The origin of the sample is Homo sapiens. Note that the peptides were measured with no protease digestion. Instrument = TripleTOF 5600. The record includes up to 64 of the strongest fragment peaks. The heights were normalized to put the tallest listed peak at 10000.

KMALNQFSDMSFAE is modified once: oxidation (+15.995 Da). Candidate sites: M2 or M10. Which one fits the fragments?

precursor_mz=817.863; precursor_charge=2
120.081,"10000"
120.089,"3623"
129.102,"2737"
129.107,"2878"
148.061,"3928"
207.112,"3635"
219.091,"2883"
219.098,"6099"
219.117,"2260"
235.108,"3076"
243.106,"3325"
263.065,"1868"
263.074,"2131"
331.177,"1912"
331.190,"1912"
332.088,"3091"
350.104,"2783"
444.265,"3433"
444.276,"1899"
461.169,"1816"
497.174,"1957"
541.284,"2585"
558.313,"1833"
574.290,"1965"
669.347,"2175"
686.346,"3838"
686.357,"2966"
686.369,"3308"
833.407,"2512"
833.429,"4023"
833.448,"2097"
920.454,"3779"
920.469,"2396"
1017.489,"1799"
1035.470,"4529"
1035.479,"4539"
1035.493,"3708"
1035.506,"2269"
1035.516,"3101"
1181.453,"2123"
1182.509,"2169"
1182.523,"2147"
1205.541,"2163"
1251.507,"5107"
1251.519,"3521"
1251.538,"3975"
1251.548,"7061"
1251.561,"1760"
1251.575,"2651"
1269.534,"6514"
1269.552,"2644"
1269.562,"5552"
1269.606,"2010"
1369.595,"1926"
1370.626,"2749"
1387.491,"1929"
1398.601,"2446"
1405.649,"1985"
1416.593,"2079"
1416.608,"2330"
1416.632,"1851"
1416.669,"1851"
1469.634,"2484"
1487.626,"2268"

Answer: M10 (KMALNQFSDM[+15.9949]SFAE). Placement on M10 fits b4 at 444.265, b7 at 833.429 and b9 at 1035.493; placement on M2 does not.

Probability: 0.99
Ions assigned: 148.06 y1; 219.10 y2; 331.18 b3; 444.27 b4; 558.31 b5; 686.37 b6; 833.43 b7; 920.47 b8; 1035.49 b9; 1182.52 b10; 1269.56 b11; 1416.63 b12; 541.28 b5-NH3; 669.35 b6-NH3; 1017.49 b9-H2O; 1251.55 b11-H2O; 350.10 internal SDM[+15.9949]; 497.17 internal FSDM[+15.9949]; 120.08 Imm-F